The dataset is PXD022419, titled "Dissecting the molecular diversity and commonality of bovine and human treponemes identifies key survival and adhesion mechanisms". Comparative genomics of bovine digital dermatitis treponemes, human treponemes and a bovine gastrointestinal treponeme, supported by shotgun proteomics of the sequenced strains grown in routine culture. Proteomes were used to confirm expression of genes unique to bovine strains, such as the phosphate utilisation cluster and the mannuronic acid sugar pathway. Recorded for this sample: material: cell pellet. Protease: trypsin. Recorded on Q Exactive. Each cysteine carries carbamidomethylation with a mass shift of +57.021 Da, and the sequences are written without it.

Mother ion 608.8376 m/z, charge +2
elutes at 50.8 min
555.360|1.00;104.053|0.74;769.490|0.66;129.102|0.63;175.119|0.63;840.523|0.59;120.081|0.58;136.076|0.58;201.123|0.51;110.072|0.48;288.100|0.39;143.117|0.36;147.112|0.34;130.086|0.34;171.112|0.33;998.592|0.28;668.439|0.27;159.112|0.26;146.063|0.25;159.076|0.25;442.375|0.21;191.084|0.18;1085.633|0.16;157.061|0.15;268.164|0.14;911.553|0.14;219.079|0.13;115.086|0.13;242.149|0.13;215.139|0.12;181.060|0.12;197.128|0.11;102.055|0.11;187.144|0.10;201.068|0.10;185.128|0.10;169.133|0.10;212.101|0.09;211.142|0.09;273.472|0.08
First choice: MSSAATLPVALR
Assignment confidence: secure
Monoisotopic mass: 1215.6645 Da | Error: -3.2 ppm | Matched intensity: 58% | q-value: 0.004 | Observed mass: 1215.661 Da | Specificity: one end was not made by the enzyme | Stretches of unproven order: P8-L11
Annotation:
555.360|1.00 (y5);104.053|0.74 (Imm-M);769.490|0.66 (y7);129.102|0.63 (?);175.119|0.63 (y1);840.523|0.59 (y8);120.081|0.58 (?);136.076|0.58 (?);201.123|0.51 (?);110.072|0.48 (?);288.100|0.39 (b3-H2O);143.117|0.36 (VA-CO internal);147.112|0.34 (?);130.086|0.34 (?);171.112|0.33 (VA internal);998.592|0.28 (y10);668.439|0.27 (y6);159.112|0.26 (?);146.063|0.25 (?);159.076|0.25 (SA internal);442.375|0.21 (?);191.084|0.18 (a2);1085.633|0.16 (y11);157.061|0.15 (?);268.164|0.14 (PVA internal);911.553|0.14 (y9);219.079|0.13 (b2);115.086|0.13 (?);242.149|0.13 (?);215.139|0.12 (TL internal);181.060|0.12 (?);197.128|0.11 (PV internal);102.055|0.11 (?);187.144|0.10 (TL-CO internal);201.068|0.10 (b2-H2O);185.128|0.10 (AL internal);169.133|0.10 (PV-CO internal);212.101|0.09 (?);211.142|0.09 (LP internal);273.472|0.08 (?)